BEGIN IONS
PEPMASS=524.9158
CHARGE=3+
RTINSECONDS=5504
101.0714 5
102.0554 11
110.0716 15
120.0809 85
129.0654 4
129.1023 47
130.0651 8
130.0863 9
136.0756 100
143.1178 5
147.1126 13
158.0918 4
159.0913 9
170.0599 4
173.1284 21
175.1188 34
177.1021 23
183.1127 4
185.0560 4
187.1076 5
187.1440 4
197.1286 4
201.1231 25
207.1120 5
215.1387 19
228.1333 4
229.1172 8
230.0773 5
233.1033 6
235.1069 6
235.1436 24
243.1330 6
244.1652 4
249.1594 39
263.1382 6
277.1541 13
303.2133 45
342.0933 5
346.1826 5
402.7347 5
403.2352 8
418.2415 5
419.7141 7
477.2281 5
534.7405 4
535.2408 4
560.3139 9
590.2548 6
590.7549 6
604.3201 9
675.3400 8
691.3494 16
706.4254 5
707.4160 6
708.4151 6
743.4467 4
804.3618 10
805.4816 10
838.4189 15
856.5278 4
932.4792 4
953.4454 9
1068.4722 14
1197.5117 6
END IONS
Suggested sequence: IYVEN[Deamidated]DFSWDKR (confident)
Modified residues: deamidation on N5
Molecular formula: C72H101N17O23
Calculated mass: 1571.7256 Da
Matched intensity: 64%
Organism: Homo sapiens
Annotated peaks:
102.0554,imm(E)
120.0809,imm(F)
136.0756,imm(Y)
158.0918,y1-NH3
159.0913,imm(W)
175.1188,y1
201.1231,int. VE-CO
207.1120,int. FS-CO
229.1172,int. VE
235.1069,int. FS
235.1436,int. YV-CO
249.1594,a2
263.1382,int. YV
277.1541,b2
303.2133,y2
346.1826,y5^2+
418.2415,y3
419.7141,y6^2+
477.2281,y7^2+
534.7405,y8^2+
535.2408,y8^2+ iso1
590.2548,y9-H2O^2+
590.7549,y9-H2O^2+ iso1
604.3201,y4
691.3494,y5
838.4189,y6
953.4454,y7
1068.4722,y8
1197.5117,y9

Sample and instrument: Source organism: Homo sapiens. Conditions of this sample: material: peripheral blood mononuclear cells; treatment: inflammatory stimulation; extract: cytoplasmic protein fraction; method: Q Exactive, shotgun LC-MS/MS. Digestion was done with trypsin. Precursors were fragmented using HCD.